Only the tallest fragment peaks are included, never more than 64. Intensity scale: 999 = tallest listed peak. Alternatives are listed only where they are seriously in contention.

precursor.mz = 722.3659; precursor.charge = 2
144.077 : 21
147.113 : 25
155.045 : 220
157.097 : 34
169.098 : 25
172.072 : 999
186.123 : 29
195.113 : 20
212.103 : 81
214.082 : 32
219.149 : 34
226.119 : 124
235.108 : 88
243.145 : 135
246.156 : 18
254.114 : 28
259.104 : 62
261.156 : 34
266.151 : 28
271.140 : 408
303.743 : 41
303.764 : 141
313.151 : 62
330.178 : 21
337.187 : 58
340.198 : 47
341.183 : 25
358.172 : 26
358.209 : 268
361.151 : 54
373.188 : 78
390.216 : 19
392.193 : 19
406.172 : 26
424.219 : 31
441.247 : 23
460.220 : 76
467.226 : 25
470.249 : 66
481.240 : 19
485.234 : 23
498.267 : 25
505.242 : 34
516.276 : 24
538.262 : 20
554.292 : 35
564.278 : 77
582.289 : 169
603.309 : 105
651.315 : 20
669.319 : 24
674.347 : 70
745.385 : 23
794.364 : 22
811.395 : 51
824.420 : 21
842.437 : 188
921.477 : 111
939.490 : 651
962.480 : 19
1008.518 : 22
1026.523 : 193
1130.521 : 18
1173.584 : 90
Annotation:
ion	m/z
a2	144.077
y1	147.113
b2-NH3	155.045
internal PA	169.098
b2	172.072
internal PP	195.113
internal PN	212.103
internal FS	235.108
a3	243.145
b3-NH3	254.114
y2	261.156
internal PPA	266.151
b3	271.140
internal TPN	313.151
internal PPAA	337.187
y3-H2O	340.198
y3-NH3	341.183
y3	358.209
internal PPAAS	424.219
y4-H2O	441.247
y10++	470.249
internal PPAASG	481.240
internal PAASGT	485.234
y5-H2O	498.267
b5	505.242
y5	516.276
y6	603.309
y7	674.347
y8	745.385
y9-H2O	824.420
y9	842.437
y10-H2O	921.477
y10	939.490
y11-H2O	1008.518
y11	1026.523
y12	1173.584
Match: GNVFSPPAASGTPNK (99%)
Modified residues: none; Elemental formula: C63H98N18O21; Calculated mass: 1442.7154 Da; Mass error: +1.3 ppm; Protein match: Caldesmon 1 (CALD1, A0A3Q2I686); Measured neutral mass: 1442.717 Da; Order not fixed by the main ion series: G1-N2, G11-T12

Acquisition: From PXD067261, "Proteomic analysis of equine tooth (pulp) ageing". Organism of origin: Equus caballus. Sample conditions: material: dental pulp of cheek tooth; extract: guanidine hydrochloride extract. Proteins were subjected to digestion with trypsin. What were the spectra measured on? Q Exactive HF.